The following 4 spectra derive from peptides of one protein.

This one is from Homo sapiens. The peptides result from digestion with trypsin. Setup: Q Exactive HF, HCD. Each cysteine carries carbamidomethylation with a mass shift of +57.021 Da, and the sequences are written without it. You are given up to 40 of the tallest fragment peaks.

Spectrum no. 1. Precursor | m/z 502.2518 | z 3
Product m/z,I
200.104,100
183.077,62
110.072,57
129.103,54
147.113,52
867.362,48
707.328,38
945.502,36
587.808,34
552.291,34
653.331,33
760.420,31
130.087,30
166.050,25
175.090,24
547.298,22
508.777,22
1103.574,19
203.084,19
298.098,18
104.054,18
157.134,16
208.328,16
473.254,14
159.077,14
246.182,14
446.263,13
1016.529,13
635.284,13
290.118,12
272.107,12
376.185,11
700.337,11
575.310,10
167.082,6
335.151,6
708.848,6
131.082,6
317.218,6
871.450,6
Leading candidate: AQMASAGQGKEEAVK - 99%
Matched peaks: b(2) (200.104), b(2)-NH3 (183.077), y(1)-H2O (129.103), y(1) (147.113), y(9) (945.502), y(12) 2+ (587.808), y(11) 2+ (552.291), y(13) 2+ (653.331), y(7) (760.420), y(1)-NH3 (130.087), internal-MA-CO (175.090), y(10) 2+ (508.777), y(11) (1103.574), internal-MA (203.084), imm. M (104.054), y(9) 2+ (473.254), internal-AS (159.077), y(2) (246.182), y(4) (446.263), y(10) (1016.529), internal-MAS (290.118), internal-MAS-H2O (272.107), y(5) (575.310), y(14)-NH3 2+ (708.848), internal-AS-CO (131.082), y(3) (317.218), y(8)-NH3 (871.450)

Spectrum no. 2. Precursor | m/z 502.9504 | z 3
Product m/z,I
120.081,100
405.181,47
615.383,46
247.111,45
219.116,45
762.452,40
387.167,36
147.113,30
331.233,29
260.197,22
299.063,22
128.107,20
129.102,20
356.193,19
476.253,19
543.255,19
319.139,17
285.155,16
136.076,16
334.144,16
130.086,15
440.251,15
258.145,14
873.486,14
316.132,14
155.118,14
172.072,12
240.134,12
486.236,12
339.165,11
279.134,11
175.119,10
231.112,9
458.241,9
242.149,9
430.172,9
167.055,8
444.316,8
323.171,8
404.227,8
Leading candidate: M[Oxidation]VSAVLQFGNIALK - 99%
Matched peaks: imm. F (120.081), b(4) (405.181), y(6) (615.383), b(2) (247.111), a(2) (219.116), y(7) (762.452), b(4)-H2O (387.167), y(1) (147.113), y(3) (331.233), y(2) (260.197), y(1)-H2O (129.102), internal-GNIA (356.193), internal-FGN (319.139), internal-GNI (285.155), b(3) (334.144), y(1)-NH3 (130.086), b(5)-CH4SO (440.251), internal-VSA (258.145), y(8)-NH3 (873.486), b(3)-H2O (316.132), internal-GN (172.072), internal-VSA-H2O (240.134), b(5)-H2O (486.236), internal-LQ (242.149), y(4) (444.316)

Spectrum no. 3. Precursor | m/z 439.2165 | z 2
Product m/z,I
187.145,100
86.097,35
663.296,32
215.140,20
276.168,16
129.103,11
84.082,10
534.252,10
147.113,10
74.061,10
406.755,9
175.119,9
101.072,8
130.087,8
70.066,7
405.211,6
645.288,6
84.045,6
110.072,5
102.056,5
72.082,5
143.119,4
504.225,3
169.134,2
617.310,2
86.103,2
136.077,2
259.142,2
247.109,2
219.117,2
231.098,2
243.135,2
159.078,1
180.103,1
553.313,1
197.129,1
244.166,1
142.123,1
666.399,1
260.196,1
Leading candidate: TLEEETR - 99%
Matched peaks: a(2) (187.145), imm. L/I (86.097), y(5) (663.296), b(2) (215.140), y(2) (276.168), y(4) (534.252), a(1) (74.061), y(1) (175.119), y(3) (405.211), y(5)-H2O (645.288), imm. E-H2O (84.045), imm. E (102.056), y(2)-NH3 (259.142), internal-ET (231.098), internal-LE (243.135), b(2)-H2O (197.129)

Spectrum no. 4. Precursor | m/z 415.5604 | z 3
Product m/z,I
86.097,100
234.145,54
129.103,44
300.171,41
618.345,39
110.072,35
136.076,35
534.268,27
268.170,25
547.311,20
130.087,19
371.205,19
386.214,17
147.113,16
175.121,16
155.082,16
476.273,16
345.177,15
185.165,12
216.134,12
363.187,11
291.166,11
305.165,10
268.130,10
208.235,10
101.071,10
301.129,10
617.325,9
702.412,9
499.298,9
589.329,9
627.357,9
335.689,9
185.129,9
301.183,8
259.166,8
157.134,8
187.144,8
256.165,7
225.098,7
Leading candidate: HKM[Oxidation]TIAALESK - 99%
Matched peaks: imm. L/I (86.097), y(2) (234.145), y(1)-H2O (129.103), y(6) (618.345), imm. H (110.072), y(5) (547.311), y(1)-NH3 (130.087), y(1) (147.113), y(4) (476.273), y(3)-H2O (345.177), y(2)-H2O (216.134), y(3) (363.187), b(5)-H2O 2+ (305.165), internal-IA (185.129), internal-IA-CO (157.134), internal-IAA (256.165)

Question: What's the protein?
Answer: Myosin-14 (MYH14, Q7Z406).